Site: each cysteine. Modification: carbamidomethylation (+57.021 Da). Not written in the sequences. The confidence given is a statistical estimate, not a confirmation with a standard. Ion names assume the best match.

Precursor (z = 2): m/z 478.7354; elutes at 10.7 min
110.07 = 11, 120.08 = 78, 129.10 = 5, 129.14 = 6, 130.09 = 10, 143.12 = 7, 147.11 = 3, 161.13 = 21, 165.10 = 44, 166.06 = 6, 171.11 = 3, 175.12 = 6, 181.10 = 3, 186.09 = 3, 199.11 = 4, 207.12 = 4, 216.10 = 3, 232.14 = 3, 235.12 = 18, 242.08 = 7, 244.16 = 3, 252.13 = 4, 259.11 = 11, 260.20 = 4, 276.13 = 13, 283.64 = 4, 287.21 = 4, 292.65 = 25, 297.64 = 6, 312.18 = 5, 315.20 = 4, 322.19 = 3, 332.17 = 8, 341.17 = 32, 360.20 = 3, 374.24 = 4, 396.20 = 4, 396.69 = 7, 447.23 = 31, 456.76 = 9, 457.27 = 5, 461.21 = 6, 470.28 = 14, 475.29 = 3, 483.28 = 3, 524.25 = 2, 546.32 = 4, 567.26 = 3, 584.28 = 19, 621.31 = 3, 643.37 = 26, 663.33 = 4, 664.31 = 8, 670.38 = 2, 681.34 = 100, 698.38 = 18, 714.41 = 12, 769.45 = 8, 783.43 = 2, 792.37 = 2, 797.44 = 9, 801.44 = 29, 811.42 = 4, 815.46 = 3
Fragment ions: 681.34: y6, 120.08: immonium F, 341.17: y6²⁺, 447.23: y4, 292.65: y5²⁺, 584.28: y5, 235.12: PH internal, 276.13: b2, 110.07: immonium H, 259.11: b2-NH3, 664.31: y6-NH3, 332.17: y6-H2O²⁺, 396.69: y7-NH3²⁺, 175.12: y1, 396.20: y7-H2O²⁺, 207.12: PH-CO internal, 663.33: y6-H2O, 216.10: SQ internal, 232.14: y2, 360.20: y3, 567.26: y5-NH3, 792.37: y7-NH3
Match: FQPHSQGR [0.99]
Chemical formula: C41H61N15O12 | Calculated monoisotopic mass: 955.4624 Da | Precursor error: -6.4 ppm | Share of listed intensity explained: 55% | Cleavages seen: 6 of 7 | Precursor neutral mass: 955.456 Da

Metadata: Proteins were proteolysed with trypsin. Acquired on Orbitrap Exploris 480 with HCD.